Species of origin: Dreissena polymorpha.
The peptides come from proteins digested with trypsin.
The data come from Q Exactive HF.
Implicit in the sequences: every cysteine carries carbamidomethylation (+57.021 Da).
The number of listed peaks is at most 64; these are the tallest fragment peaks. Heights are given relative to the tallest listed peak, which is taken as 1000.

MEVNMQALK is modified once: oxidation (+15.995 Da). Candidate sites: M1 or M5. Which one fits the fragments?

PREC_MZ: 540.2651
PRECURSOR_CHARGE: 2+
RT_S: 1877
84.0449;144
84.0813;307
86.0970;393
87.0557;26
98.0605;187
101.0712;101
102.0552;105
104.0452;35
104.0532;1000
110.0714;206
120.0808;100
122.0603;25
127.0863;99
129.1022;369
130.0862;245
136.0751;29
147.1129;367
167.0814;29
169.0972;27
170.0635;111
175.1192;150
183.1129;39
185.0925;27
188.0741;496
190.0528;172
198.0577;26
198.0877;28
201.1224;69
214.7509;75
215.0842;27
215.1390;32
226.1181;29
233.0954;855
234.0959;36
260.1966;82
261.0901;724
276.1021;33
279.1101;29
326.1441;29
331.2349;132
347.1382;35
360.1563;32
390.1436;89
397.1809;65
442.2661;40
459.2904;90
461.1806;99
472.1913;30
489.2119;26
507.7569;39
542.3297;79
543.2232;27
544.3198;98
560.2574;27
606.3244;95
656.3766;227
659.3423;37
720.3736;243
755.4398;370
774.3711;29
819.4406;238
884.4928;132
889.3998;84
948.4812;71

Ion(s) b2 at 261.0901, y6 at 720.3736 and y7 at 819.4406: match for M5, no match for M1. Modified at M5: MEVNM(ox)QALK.

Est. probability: 99%
Peak identities: 84.0449 = imm(E-H2O) | 84.0813 = imm(K-NH3) | 86.0970 = imm(L/I) | 87.0557 = imm(N) | 101.0712 = imm(Q) | 102.0552 = imm(E) | 104.0532 = imm(M) | 129.1022 = y1-H2O | 130.0862 = y1-NH3 | 147.1129 = y1 | 233.0954 = a2 | 260.1966 = y2 | 261.0901 = b2 | 276.1021 = int M(ox)Q | 331.2349 = y3 | 347.1382 = int M(ox)QA | 360.1563 = b3 | 390.1436 = int NM(ox)Q | 442.2661 = y4-NH3 | 459.2904 = y4 | 461.1806 = int NM(ox)QA | 489.2119 = int VNM(ox)Q | 542.3297 = y5-CH4SO | 606.3244 = y5 | 656.3766 = y6-CH4SO | 720.3736 = y6 | 755.4398 = y7-CH4SO | 819.4406 = y7 | 948.4812 = y8